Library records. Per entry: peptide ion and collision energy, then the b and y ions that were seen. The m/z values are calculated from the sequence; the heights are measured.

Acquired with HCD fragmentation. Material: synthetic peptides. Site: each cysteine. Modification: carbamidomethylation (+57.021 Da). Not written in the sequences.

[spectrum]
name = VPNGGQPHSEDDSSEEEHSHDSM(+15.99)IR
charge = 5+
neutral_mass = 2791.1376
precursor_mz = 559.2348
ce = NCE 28
175.119 5.2 [y1]
197.128 6.3 [b2]
462.530 6.4 [y11+++]
491.541 12.9 [y12+++]
499.727 17.8 [y8++]
520.551 10.7 [y13+++]
553.273 47.6 [b6]
559.747 100.0 [b11++]
564.249 19.7 [y9++]
617.260 20.5 [b12++]
628.770 49.3 [y10++]
637.297 8.1 [y5]
660.776 16.6 [b13++]
693.291 48.1 [y11++]
719.290 9.2 [b20+++]
736.807 24.4 [y12++]
747.298 8.7 [y19+++]
780.323 11.2 [y13++]
827.998 12.9 [y22+++]

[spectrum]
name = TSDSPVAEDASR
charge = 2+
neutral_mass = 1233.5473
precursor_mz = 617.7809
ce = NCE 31
175.119 12.9 [y1]
189.087 34.2 [b2]
304.114 21.1 [b3]
333.188 9.7 [y3]
391.146 19.6 [b4]
422.712 48.9 [y8++]
448.215 9.8 [y4]
466.228 12.0 [y9++]
488.199 4.2 [b5]
577.258 18.9 [y5]
587.267 7.2 [b6]
648.295 44.6 [y6]
747.363 32.5 [y7]
844.416 100.0 [y8]
931.448 21.9 [y9]
1046.475 30.2 [y10]
1133.507 4.0 [y11]

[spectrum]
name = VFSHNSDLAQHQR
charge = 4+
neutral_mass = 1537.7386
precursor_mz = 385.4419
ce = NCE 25
175.119 7.3 [y1]
220.622 6.7 [y3++]
247.144 4.6 [b2]
284.651 2.5 [y4++]
303.178 12.8 [y2]
320.170 9.6 [y5++]
376.712 24.8 [y6++]
402.531 51.6 [y10+++]
431.541 67.4 [y11+++]
434.225 4.5 [y7++]
440.236 28.7 [y3]
477.741 14.7 [y8++]
480.564 100.0 [y12+++]
534.763 24.9 [y9++]
568.295 24.6 [y4]
603.292 14.5 [y10++]
639.332 14.4 [y5]
646.808 5.0 [y11++]
752.416 1.7 [y6]

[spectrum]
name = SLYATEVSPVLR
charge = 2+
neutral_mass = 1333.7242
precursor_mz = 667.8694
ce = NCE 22
175.119 6.8 [y1]
201.123 25.6 [b2]
288.203 4.1 [y2]
364.187 53.0 [b3]
387.271 0.7 [y3]
435.224 42.7 [b4]
450.761 8.2 [y8++]
484.324 43.2 [y4]
486.280 2.6 [y9++]
536.271 20.0 [b5]
567.811 68.3 [y10++]
571.356 100.0 [y5]
624.353 2.6 [y11++]
665.314 26.8 [b6]
670.425 85.7 [y6]
764.383 22.8 [b7]
799.467 62.2 [y7]
851.415 14.7 [b8]
900.515 96.5 [y8]
971.552 62.7 [y9]
1047.536 1.3 [b10]
1134.615 26.1 [y10]
1160.620 2.3 [b11]

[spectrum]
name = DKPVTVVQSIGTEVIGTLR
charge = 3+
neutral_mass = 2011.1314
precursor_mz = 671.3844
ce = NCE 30
244.129 12.2 [b2]
446.272 66.5 [y4]
477.766 19.5 [b9++]
559.356 75.3 [y5]
640.366 26.0 [b6]
658.425 37.4 [y6]
739.435 17.0 [b7]
787.467 31.3 [y7]
888.515 38.0 [y8]
945.536 100.0 [y9]
954.525 24.2 [b9]
1124.631 15.8 [b11]

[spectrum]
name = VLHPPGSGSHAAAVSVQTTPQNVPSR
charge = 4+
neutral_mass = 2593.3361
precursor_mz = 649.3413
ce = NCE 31
175.119 5.3 [y1]
262.151 1.0 [y2]
359.204 27.9 [y3]
399.217 55.3 [y7++]
449.741 5.7 [y8++]
456.905 1.3 [b15+++]
458.272 4.9 [y4]
485.249 8.2 [b10++]
520.767 9.1 [b11++]
556.286 18.3 [b12++]
566.297 2.2 [b18+++]
572.315 17.7 [y5]
588.311 5.4 [y17+++]
591.804 29.5 [b13++]
617.322 3.8 [y18+++]
636.329 2.8 [y19+++]
641.339 30.3 [b14++]
657.344 2.1 [y12++]
684.347 2.3 [y21+++]
684.855 31.8 [b15++]
700.374 12.4 [y6]
734.389 6.1 [b16++]
797.426 100.0 [y7]
798.418 45.8 [b17++]
832.430 3.4 [y25+++]
832.431 3.4 [b9]
881.963 4.6 [y17++]
898.474 7.8 [y8]
899.466 4.5 [b19++]
999.522 9.8 [y9]
1281.670 2.2 [b14]

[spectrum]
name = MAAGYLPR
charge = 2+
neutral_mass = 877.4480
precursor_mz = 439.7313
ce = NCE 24
175.119 1.3 [y1]
203.085 45.5 [b2]
272.172 7.7 [y2]
274.122 11.8 [b3]
274.663 1.6 [y4++]
303.174 0.5 [y5++]
331.143 2.0 [b4]
338.692 3.1 [y6++]
374.211 1.1 [y7++]
385.256 10.2 [y3]
494.207 1.1 [b5]
548.319 10.7 [y4]
605.341 41.8 [y5]
607.291 0.4 [b6]
676.378 100.0 [y6]
747.415 43.2 [y7]

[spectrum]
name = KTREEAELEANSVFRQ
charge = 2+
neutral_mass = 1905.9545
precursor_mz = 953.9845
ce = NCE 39
147.076 39.4 [y1]
303.178 8.6 [y2]
386.251 11.5 [b3]
450.246 9.0 [y3]
479.254 8.2 [b8++]
515.294 10.3 [b4]
543.775 17.8 [b9++]
579.293 9.5 [b10++]
644.336 21.1 [b5]
679.831 8.0 [b12++]
715.373 7.3 [b6]
821.426 28.9 [y7]
839.413 7.5 [y14++]
844.416 32.0 [b7]
880.950 16.1 [b15++]
889.937 100.0 [y15++]
950.469 9.0 [y8]
957.500 7.2 [b8]
1063.553 16.6 [y9]
1086.543 21.9 [b9]
1157.580 7.7 [b10]
1263.633 16.9 [y11]
1271.623 6.8 [b11]
1392.675 6.3 [y12]

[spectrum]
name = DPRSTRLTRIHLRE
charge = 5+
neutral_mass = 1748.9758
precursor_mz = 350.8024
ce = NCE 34
148.060 11.4 [y1]
209.126 10.2 [y3++]
213.087 0.8 [b2]
275.168 0.7 [y6+++]
276.156 0.8 [b7+++]
277.656 18.9 [y4++]
304.162 73.9 [y2]
308.851 5.2 [y7+++]
334.198 7.8 [y5++]
346.545 7.9 [y8+++]
361.872 0.9 [b9+++]
398.579 8.6 [y9+++]
412.248 8.1 [y6++]
417.246 100.0 [y3]
432.262 15.0 [y10+++]
461.272 54.0 [y11+++]
462.772 20.8 [y7++]
519.314 22.6 [y8++]
554.305 12.2 [y4]
667.389 4.1 [y5]

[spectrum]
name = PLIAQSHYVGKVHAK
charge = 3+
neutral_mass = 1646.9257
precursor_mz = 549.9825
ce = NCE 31
147.113 15.5 [y1]
211.144 48.1 [b2]
218.150 9.3 [y2]
324.228 8.8 [b3]
355.209 8.8 [y3]
374.211 12.0 [b7++]
395.265 3.1 [b4]
451.266 2.7 [y8++]
454.277 2.2 [y4]
455.743 10.1 [b8++]
519.796 3.4 [y9++]
563.312 5.0 [y10++]
627.341 9.8 [y11++]
662.860 50.8 [y12++]
715.899 3.8 [b13++]
719.402 100.0 [y13++]
738.462 11.3 [y7]
747.415 4.7 [b7]
775.944 43.3 [y14++]
901.525 10.3 [y8]

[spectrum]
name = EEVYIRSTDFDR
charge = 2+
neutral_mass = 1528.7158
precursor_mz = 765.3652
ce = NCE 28
175.119 63.2 [y1]
259.092 16.7 [b2]
290.146 1.9 [y2]
358.161 7.9 [b3]
437.214 100.0 [y3]
448.715 1.4 [y7++]
505.257 2.8 [y8++]
521.224 4.0 [b4]
552.241 2.0 [y4]
586.788 3.1 [y9++]
634.308 1.3 [b5]
636.323 62.4 [y10++]
653.289 2.5 [y5]
700.844 32.4 [y11++]
740.321 14.3 [y6]
790.409 6.5 [b6]
877.441 1.4 [b7]
978.489 1.7 [b8]
1093.516 74.8 [b9]
1240.584 2.9 [b10]
1355.611 44.6 [b11]